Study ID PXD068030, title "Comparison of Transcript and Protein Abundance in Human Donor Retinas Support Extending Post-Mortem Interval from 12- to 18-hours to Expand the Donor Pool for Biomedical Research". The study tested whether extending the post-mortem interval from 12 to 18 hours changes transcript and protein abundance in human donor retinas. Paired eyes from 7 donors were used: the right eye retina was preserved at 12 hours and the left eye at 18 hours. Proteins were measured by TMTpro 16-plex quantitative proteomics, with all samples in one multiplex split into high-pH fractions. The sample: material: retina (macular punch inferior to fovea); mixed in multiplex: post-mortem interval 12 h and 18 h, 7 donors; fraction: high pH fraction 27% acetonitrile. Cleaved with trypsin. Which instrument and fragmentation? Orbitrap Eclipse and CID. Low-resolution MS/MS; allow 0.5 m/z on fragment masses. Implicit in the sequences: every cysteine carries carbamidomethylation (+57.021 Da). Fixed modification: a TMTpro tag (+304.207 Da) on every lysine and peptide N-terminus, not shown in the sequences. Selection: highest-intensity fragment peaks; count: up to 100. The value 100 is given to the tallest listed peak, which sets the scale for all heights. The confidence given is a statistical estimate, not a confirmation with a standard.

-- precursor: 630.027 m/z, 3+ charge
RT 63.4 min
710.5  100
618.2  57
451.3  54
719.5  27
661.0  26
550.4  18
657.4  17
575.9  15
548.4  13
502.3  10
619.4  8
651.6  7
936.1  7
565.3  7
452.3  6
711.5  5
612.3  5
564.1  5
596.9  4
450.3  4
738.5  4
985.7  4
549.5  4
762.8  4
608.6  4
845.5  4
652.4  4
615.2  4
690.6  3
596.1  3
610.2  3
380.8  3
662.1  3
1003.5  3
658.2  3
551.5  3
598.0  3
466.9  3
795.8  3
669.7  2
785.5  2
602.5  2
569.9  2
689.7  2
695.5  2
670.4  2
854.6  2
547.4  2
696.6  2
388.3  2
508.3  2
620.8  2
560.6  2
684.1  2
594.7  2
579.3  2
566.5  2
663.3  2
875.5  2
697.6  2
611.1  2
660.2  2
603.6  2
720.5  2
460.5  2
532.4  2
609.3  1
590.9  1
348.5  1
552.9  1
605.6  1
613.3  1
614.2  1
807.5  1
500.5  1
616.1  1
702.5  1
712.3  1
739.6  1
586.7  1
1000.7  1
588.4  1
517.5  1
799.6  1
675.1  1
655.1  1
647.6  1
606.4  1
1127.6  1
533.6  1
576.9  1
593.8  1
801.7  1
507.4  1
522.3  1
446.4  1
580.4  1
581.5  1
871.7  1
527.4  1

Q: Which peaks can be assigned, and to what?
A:
451.3: y1
452.3: y1 M+1
466.9: b6^2
502.3: b7^2
550.4: y2
551.5: y2 M+1
575.9: b8^2
651.6: y3
661.0: b10-H2O^2
710.5: b11-H2O^2
719.5: b11^2
738.5: y4
739.6: y4 M+1
1003.5: b7

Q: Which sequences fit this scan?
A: DIQDVGAFSTVK
ID confidence: 99%
Other possibilities: none

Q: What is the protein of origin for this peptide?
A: Rhodopsin kinase GRK1 (GRK1, Q15835), residues 483 to 494.

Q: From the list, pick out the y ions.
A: y1, y2, y3 and y4.

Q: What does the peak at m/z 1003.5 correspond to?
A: m/z 1003.5 is b7: the first 7 residues (DIQDVGA), charge 1+.

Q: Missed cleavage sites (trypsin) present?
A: The peptide contains none.